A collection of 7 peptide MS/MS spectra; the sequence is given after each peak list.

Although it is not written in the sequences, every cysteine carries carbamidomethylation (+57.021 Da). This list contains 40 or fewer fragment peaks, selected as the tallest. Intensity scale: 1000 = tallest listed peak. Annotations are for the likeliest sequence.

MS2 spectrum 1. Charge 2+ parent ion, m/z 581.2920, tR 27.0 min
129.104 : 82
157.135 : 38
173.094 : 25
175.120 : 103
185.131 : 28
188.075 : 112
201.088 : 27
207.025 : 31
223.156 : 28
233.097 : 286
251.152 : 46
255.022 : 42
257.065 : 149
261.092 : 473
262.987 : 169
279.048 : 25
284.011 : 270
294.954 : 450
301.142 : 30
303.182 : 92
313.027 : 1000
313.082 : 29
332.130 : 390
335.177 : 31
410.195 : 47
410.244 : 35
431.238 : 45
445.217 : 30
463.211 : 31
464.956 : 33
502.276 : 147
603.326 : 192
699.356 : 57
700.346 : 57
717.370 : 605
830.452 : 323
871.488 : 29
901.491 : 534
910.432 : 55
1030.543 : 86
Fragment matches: [(175.120, "y1"), (303.182, "y3"), (431.238, "y4"), (502.276, "y5"), (603.326, "y6"), (717.370, "y7"), (830.452, "y8"), (901.491, "y9"), (1030.543, "y10"), (261.092, "b2"), (332.130, "b3"), (445.217, "b4"), (699.356, "y7-H2O"), (700.346, "y7-NH3"), (233.097, "a2"), (157.135, "internal AL-CO"), (173.094, "internal TA"), (185.131, "internal AL"), (201.088, "internal EA")]
Candidate: MEALNTAQGAR 99%
Mods: none
Elemental formula: C46H80N16O17S
Mass error: +7.4 ppm
Matched intensity: 57%
Source protein: Transmembrane protein 65 (TMEM65, Q6PI78)

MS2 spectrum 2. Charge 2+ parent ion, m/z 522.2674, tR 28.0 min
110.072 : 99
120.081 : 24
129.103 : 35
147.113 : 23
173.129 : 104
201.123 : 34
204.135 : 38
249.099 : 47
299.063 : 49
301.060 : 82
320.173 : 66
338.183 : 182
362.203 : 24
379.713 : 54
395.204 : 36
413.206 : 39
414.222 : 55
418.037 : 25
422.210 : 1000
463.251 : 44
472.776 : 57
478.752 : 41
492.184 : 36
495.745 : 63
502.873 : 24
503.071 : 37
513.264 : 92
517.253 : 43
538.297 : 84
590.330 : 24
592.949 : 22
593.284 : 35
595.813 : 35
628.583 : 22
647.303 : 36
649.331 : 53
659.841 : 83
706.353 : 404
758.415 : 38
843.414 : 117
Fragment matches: [(147.113, "y1"), (204.135, "y2"), (362.203, "y4"), (463.251, "y5"), (649.331, "y6"), (706.353, "y7"), (843.414, "y8"), (422.210, "y8 2+"), (478.752, "y9 2+"), (201.123, "b2"), (338.183, "b3"), (395.204, "b4"), (129.103, "y1-H2O"), (413.206, "y8-H2O 2+"), (320.173, "b3-H2O"), (173.129, "a2"), (513.264, "p-H2O 2+"), (110.072, "imm(H)")]
Candidate: SLHGWTGTGK 99%
Mods: none
Elemental formula: C46H70N14O14
Mass error: +0.6 ppm
Matched intensity: 71%

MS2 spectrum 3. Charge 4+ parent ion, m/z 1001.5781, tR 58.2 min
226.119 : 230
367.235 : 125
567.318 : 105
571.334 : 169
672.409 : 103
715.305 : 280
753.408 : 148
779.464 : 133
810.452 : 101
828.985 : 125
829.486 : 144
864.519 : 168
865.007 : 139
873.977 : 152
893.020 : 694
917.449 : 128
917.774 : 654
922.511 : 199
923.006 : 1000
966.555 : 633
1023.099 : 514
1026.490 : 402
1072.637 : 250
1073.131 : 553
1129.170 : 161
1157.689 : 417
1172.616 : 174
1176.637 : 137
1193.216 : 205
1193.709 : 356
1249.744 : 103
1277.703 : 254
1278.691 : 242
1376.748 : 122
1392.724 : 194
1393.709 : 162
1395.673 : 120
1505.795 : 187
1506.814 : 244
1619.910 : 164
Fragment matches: [(779.464, "y14 2+"), (828.985, "y15 2+"), (864.519, "y16 2+"), (893.020, "y17 2+"), (966.555, "y18 2+"), (1023.099, "y19 2+"), (1072.637, "y20 2+"), (1129.170, "y21 2+"), (1157.689, "y22 2+"), (1193.216, "y23 2+"), (1249.744, "y24 2+"), (715.305, "b6"), (1026.490, "b9"), (1392.724, "b13"), (1505.795, "b14"), (226.119, "internal QP"), (367.235, "internal PIVG"), (829.486, "y15 2+ isotope"), (1073.131, "y20 2+ isotope"), (1193.709, "y23 2+ isotope")]
Candidate: WEPSSQPTIPIVGIIAGLVLFGAVITGAVVAAVMWRRK 90%
Mods: none
Elemental formula: C188H304N48O46S
Mass error: +4.7 ppm
Matched intensity: 57%

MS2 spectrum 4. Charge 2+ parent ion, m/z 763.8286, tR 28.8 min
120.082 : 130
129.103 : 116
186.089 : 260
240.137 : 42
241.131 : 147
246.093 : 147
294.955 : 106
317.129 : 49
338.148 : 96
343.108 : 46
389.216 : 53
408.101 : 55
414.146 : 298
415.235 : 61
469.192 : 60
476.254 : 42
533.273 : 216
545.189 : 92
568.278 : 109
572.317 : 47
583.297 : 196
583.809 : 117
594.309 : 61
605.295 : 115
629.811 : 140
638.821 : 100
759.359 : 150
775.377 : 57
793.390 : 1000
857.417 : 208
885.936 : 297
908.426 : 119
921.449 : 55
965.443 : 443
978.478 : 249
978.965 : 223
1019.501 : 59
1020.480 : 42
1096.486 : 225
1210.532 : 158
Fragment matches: [(389.216, "y4"), (476.254, "y5"), (533.273, "y6"), (793.390, "y8"), (908.426, "y9"), (965.443, "y10"), (1096.486, "y11"), (1210.532, "y12"), (186.089, "b3"), (317.129, "b4"), (129.103, "y1-H2O"), (775.377, "y8-H2O"), (414.146, "b5-NH3"), (545.189, "b6-NH3"), (246.093, "internal MN")]
Candidate: GGAMNMGDPYGSGGQK 99%
Mods: none
Elemental formula: C61H95N19O23S2
Mass error: +9.0 ppm
Matched intensity: 53%
Source protein: Splicing factor, proline- and glutamine-rich (SFPQ, P23246)

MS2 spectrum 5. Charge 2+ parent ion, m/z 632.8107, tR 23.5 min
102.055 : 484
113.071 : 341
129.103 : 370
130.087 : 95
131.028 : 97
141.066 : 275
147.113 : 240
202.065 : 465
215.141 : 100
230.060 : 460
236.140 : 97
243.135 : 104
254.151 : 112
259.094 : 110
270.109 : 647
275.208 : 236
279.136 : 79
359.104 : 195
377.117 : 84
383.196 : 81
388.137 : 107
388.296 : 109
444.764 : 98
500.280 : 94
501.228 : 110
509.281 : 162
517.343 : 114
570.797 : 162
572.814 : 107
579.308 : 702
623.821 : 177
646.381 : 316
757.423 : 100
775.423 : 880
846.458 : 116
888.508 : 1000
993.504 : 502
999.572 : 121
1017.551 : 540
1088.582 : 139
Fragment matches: [(147.113, "y1"), (275.208, "y2"), (388.296, "y3"), (517.343, "y4"), (646.381, "y5"), (775.423, "y6"), (888.508, "y7"), (444.764, "y7 2+"), (1017.551, "y8"), (509.281, "y8 2+"), (377.117, "b3"), (129.103, "y1-H2O"), (130.087, "y1-NH3"), (757.423, "y6-H2O"), (500.280, "y8-H2O 2+"), (230.060, "b2-H2O"), (359.104, "b3-H2O"), (215.141, "internal EL-CO"), (243.135, "internal EL"), (259.094, "internal EE"), (388.137, "internal EEE"), (102.055, "imm(E)")]
Candidate: (+43.01)-M(+15.99)GELEEELKK 99%
Mods: carbamylation on the N-terminus and oxidation on M1
Elemental formula: C52H89N13O21S
Mass error: +4.1 ppm
Matched intensity: 58%

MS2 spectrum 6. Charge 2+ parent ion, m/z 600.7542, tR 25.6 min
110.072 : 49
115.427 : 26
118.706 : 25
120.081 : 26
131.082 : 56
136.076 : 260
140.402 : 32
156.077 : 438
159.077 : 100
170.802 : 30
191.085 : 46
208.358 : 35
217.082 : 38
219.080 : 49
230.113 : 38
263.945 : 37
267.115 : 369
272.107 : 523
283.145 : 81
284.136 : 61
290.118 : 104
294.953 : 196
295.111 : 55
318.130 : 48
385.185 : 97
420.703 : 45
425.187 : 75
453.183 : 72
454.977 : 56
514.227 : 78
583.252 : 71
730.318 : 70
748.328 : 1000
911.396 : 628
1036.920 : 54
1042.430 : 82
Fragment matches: [(156.077, "y1"), (284.136, "y2"), (385.185, "y3"), (514.227, "y4"), (748.328, "y6"), (911.396, "y7"), (1042.430, "y8"), (159.077, "b2"), (290.118, "b3"), (453.183, "b4"), (583.252, "y5-H2O"), (730.318, "y6-H2O"), (272.107, "b3-H2O"), (131.082, "a2"), (425.187, "a4"), (191.085, "internal SM-CO"), (217.082, "internal SE"), (219.080, "internal SM"), (230.113, "internal TQ"), (267.115, "internal MY-CO"), (295.111, "internal MY"), (318.130, "internal SET"), (110.072, "imm(H)"), (120.081, "imm(F)"), (136.076, "imm(Y)")]
Candidate: ASMYFSETQH 99%
Mods: none
Elemental formula: C52H73N13O18S
Mass error: +1.8 ppm
Matched intensity: 88%
Source protein: Zinc finger and BTB domain-containing protein 6 (ZBTB6, Q15916)

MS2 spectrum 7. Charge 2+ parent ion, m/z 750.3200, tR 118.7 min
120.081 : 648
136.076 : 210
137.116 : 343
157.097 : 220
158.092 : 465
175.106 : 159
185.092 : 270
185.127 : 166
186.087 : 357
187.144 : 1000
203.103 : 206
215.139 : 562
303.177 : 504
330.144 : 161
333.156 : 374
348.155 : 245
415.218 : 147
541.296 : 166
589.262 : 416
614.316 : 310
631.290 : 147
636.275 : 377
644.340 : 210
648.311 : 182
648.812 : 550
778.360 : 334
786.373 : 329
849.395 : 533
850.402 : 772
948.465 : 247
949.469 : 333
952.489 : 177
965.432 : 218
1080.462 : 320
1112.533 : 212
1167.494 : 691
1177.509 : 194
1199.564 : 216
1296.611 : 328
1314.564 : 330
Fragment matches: [(303.177, "y2"), (636.275, "y5"), (850.402, "y7"), (965.432, "y8"), (1080.462, "y9"), (1167.494, "y10"), (1314.564, "y11"), (186.087, "b2"), (333.156, "b3"), (158.092, "a2"), (120.081, "imm(F)")]
Candidate: NAFSDDTLSMDQR 90%
Mods: none
Elemental formula: C60H94N18O25S
Mass error: -6.9 ppm
Matched intensity: 37%
Source protein: Periostin (POSTN, Q15063)

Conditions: The sample is from Homo sapiens. The method of fragmentation was HCD.